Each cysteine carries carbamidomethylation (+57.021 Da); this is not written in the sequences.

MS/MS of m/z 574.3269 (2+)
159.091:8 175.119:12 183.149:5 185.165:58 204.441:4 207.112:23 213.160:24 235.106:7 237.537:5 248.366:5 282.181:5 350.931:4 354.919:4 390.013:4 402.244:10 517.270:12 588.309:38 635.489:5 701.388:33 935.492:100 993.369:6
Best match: LVSFIADQVR (prob. 0.99)
Modifications: none
Molecular formula: C52H86N14O15
Theoretical neutral mass: 1146.6397 Da
Share of listed intensity explained: 87%
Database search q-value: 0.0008
Protein match: Large ribosomal subunit protein uL4 (rpl-4, O02056)
Observed mass: 1146.639 Da
Order taken from the database: L1-V2, S3-F4, Q8-V9
Annotated peaks: {"175.119": "y1", "185.165": "a2", "207.112": "internal-SF-CO", "213.160": "b2", "235.106": "internal-SF", "282.181": "b3-H2O", "402.244": "y3", "517.270": "y4", "588.309": "y5", "701.388": "y6", "935.492": "y8"}

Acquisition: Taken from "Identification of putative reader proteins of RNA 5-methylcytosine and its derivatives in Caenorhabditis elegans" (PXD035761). The biological source of the sample is Caenorhabditis elegans. Sample conditions: material: whole worm lysate, RNA bait pulldown; time: gravid adult; medium: NGM plates with E. coli HB101. Digestion of the proteins employed trypsin. Spectra from Q Exactive. The peak lists were processed by MaxQuant, which moves fragments of known charge to their 1+ m/z.